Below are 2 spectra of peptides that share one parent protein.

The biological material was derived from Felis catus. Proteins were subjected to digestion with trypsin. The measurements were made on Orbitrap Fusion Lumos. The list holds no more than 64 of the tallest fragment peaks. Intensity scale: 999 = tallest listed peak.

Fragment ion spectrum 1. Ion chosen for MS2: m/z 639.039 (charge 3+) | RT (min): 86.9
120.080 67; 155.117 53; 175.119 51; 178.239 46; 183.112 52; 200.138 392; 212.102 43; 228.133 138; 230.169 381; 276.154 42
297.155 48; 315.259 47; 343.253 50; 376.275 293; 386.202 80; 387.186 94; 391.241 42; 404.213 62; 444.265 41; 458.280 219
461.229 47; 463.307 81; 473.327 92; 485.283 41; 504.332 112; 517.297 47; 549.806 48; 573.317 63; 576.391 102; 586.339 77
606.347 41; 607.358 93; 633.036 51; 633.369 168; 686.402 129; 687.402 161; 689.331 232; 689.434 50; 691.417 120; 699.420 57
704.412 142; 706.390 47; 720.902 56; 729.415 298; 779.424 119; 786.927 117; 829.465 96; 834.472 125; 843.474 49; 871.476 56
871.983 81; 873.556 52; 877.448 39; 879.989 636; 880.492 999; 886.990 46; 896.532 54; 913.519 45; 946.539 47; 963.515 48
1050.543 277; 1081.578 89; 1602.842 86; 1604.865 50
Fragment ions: {"y1 +K(tmt)": 376.275, "y2 +Q": 504.332, "y3 +E": 633.369, "y4 +A": 704.412, "y6 +EL": 946.539, "y10++": 729.415, "y11++ +D": 786.927, "b1 +(tmt)-I": 343.253, "b2 +D": 458.280, "b3 +Q": 586.339, "b4 +L": 699.420, "b6++ +NR": 485.283, "b7++ +E": 549.806, "b8++ +L": 606.347, "b10++ +AE": 706.390, "y4-H2O": 686.402, "y10-NH3++": 720.902, "b7-NH3": 1081.578, "a1": 315.259, "prec-H2O+++": 633.036, "whole tag": 230.169}
Potential peptides:
* (tmt)-IDQLNRELAEQK(tmt) | 0.99

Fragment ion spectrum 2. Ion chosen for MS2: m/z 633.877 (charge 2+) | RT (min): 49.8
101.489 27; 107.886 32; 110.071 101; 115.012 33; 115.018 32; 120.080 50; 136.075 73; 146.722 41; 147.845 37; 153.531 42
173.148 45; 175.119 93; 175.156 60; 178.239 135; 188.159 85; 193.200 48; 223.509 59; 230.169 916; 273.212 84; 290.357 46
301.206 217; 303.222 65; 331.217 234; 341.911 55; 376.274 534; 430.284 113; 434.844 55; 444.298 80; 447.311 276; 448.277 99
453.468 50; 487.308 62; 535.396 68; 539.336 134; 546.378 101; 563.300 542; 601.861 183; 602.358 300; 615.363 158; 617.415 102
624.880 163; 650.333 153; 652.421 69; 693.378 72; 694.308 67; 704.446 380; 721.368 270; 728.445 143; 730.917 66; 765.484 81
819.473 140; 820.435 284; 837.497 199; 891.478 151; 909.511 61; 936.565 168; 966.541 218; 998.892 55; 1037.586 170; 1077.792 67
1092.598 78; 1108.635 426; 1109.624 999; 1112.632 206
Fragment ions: {"y1 +K(tmt)": 376.274, "y2 +A": 447.311, "y3 +V": 546.378, "y4 +A": 617.415, "y5 +S": 704.446, "y6 +D": 819.473, "y7 +F": 966.541, "b1 +(tmt)-A": 301.206, "b2 +F": 448.277, "b3 +D": 563.300, "b4 +S": 650.333, "b5 +A": 721.368, "b6 +V": 820.435, "b7 +A": 891.478, "y2-NH3": 430.284, "a1": 273.212, "a5": 693.378, "immonium F": 120.080, "whole tag": 230.169}
Potential peptides:
* (tmt)-AFDSAVAK(tmt) | 0.99
Looks chimeric with: (tmt)-TVGQLYK(tmt), charge 2, m/z 633.89; its peaks: b3 487.308, y2 539.336, b4 615.363, y3 652.421, b5 728.445, y5 837.497, y6 936.565

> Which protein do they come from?
MICOS complex subunit MIC60 (IMMT, A0ABI7VZU1).

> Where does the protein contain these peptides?
IDQLNRELAEQK (411-422), AFDSAVAK (443-450).

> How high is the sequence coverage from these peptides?
Sequence coverage is 3% (20 of 757 residues).